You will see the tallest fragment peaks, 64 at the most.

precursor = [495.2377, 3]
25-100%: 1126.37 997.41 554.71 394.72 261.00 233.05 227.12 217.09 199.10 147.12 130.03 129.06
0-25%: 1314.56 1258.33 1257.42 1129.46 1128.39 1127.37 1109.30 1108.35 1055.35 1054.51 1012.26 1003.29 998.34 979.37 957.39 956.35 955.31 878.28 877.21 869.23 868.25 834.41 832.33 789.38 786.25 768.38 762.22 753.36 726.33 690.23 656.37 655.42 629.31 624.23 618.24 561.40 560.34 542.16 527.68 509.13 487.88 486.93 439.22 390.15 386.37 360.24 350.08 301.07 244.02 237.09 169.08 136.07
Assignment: LLMEEDEDAYKK (very strong, 99%)
Mods: none; Theoretical neutral mass: 1482.6912 Da; Matched intensity: 46%; Bonds covered: 8 of 11; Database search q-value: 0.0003; Measured neutral mass: 1482.691 Da; Order taken from the database: A9-K11
Ion assignments: y1-H2O (129.06) | imm. Y (136.07) | y1 (147.12) | a2 (199.10) | b2 (227.12) | y4 (509.13) | y9-H2O++ (554.71) | y5 (624.23) | y10++ (629.31) | y6 (753.36) | y7 (868.25) | y7 iso1 (869.23) | y8-H2O (979.37) | y8 (997.41) | y8 iso1 (998.34) | y9 (1126.37) | y9 iso1 (1127.37) | y10 (1257.42)

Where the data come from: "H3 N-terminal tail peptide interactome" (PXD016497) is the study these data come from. Derived from Xenopus laevis. Conditions of this sample: material: egg extract; extract: biotinylated H3.3 N-terminal tail peptide pull-down, streptavidin beads. Protease for the digest: trypsin. Instrument and fragmentation method: Orbitrap Fusion, HCD. Expect fragment mass errors of up to 0.5 m/z.